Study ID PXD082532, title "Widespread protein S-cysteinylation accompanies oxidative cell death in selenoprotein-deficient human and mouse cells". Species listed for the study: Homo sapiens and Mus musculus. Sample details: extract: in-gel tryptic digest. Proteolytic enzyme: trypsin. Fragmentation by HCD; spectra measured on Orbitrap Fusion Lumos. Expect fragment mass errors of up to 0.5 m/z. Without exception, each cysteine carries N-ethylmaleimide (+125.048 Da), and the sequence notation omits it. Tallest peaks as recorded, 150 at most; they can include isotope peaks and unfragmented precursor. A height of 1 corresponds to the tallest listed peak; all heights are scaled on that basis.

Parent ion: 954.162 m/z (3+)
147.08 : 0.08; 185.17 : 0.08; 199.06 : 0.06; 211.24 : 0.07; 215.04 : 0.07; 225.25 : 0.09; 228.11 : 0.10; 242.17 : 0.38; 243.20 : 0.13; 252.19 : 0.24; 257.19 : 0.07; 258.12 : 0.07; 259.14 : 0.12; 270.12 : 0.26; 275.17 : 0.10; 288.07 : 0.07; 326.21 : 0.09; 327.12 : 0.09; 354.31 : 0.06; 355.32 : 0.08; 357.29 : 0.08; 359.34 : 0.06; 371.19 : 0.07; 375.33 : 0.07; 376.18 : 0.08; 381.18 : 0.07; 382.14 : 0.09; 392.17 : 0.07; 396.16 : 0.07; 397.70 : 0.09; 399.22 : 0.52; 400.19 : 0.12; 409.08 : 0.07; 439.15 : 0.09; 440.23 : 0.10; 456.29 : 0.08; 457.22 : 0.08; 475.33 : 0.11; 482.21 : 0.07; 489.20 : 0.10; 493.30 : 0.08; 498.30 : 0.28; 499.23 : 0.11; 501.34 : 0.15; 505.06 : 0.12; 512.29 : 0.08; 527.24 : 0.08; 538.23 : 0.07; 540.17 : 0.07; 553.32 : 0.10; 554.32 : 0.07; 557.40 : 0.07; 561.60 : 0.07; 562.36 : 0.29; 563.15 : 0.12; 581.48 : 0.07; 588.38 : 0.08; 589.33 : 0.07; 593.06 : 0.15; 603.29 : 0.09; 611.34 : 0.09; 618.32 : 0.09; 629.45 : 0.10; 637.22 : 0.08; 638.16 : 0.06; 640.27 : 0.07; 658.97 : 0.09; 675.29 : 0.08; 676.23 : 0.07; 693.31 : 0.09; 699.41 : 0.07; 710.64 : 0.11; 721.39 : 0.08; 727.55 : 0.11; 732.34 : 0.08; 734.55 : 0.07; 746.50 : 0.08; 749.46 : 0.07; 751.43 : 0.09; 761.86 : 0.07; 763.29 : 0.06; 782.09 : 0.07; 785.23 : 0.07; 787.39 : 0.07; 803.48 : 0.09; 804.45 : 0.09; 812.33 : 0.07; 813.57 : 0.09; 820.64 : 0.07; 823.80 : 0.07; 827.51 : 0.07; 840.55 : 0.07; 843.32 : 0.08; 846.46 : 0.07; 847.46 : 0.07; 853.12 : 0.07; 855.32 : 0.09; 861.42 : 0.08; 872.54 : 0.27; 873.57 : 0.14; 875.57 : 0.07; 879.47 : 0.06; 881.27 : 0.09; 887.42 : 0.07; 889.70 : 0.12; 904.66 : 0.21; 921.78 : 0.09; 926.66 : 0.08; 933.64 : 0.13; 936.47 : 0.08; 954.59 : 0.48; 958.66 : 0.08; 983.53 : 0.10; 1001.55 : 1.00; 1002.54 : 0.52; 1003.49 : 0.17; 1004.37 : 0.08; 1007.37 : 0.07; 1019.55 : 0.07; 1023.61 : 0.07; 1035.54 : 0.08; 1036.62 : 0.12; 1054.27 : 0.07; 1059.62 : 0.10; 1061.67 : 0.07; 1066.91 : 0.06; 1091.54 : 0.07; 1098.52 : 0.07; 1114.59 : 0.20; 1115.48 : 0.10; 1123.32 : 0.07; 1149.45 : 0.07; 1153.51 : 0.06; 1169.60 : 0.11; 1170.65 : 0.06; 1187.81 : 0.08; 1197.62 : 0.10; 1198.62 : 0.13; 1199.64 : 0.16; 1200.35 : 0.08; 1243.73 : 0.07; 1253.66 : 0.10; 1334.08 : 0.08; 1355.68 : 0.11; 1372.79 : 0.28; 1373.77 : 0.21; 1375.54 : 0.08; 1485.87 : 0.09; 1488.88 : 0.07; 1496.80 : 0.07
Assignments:
mz,ion
147.08,y1 +K
275.17,y2 +Q
475.33,y4 +SL
562.36,y5 +S
803.48,y7 +QI
904.66,y8 +T
1001.55,y9 +P
1114.59,y10 +L
1243.73,y11 +E
1372.79,y12 +E
1485.87,y13 +I
270.12,b2 +(ac)-NL
399.22,b3 +E
498.30,b4 +V
611.34,b5 +L
872.54,b7 +NF
1019.55,b8 +F
1488.88,b12
257.19,y2-H2O
252.19,b2-H2O
381.18,b3-H2O
242.17,a2
921.78,y16++ or b15-H2O++
400.19,b3 iso1
499.23,b4 iso1
873.57,b7 iso1
1002.54,y9 iso1
1115.48,y10 iso1
1373.77,y12 iso1
Matches:
1. (ac)-NLEVLNFFNNQIEELPTQISSLQK: 0.85
Elemental formula: C128H202N32O42
Monoisotopic mass: 2859.4654 Da
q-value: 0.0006
Order not shown by the fragments: N1-L2, N6-F7, N9-Q11, Q18-I19, S21-L22